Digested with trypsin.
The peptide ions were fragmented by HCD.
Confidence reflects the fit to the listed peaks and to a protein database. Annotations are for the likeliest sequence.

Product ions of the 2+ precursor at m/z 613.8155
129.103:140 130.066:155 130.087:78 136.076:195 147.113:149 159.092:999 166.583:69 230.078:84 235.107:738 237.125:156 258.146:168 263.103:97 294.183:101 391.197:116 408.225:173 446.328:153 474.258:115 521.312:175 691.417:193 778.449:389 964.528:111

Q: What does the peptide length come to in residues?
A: Residues: 10.

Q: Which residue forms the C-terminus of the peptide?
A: K (lysine).

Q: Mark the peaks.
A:
129.103 → y1-H2O+
130.087 → y1-NH3+
147.113 → y1+
159.092 → immonium W
235.107 → a2+
258.146 → int SGI
263.103 → b2+
294.183 → y2+
391.197 → y3-NH3+
408.225 → y3+
474.258 → y8-NH3++
521.312 → y4+
691.417 → y6+
778.449 → y7+
964.528 → y8+

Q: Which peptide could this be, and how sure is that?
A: DFWSGILNFK (99%)

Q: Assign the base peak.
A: The peak at m/z 159.092 is immonium W: the immonium ion of tryptophan.

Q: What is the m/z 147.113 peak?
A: For m/z 147.113, the assignment is y1+: the last residue (K), charge 1+.